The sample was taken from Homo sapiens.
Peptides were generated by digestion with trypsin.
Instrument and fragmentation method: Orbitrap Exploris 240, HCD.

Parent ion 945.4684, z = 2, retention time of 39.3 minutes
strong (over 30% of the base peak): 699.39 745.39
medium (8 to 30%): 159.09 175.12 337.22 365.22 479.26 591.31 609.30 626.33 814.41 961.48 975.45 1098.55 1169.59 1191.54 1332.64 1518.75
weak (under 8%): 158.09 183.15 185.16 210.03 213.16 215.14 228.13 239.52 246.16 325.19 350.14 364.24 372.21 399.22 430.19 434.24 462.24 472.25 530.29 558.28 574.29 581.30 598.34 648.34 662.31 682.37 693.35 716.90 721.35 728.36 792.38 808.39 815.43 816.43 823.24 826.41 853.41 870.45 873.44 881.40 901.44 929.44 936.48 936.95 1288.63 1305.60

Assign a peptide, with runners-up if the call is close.
KGWWYAHFDGPWIAR (very strong, 99%)

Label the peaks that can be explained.
y1 +R at 175.12, y2 +A at 246.16, y6 at 699.39, y7 +D at 814.41, y8 +F at 961.48, y9 +H at 1098.55, y10 +A at 1169.59, y11 +Y at 1332.64, y12 +W at 1518.75, b3 +KGW at 372.21, b4 +W at 558.28, b5 +Y at 721.35, b6 +A at 792.38, b7 +H at 929.44, b9 +FD at 1191.54, y1-NH3 at 158.09, y6-NH3 at 682.37, a4 at 530.29, a5 at 693.35, a7 at 901.44, precursor-NH3²⁺ at 936.95, internal GWW at 430.19, imm(W) at 159.09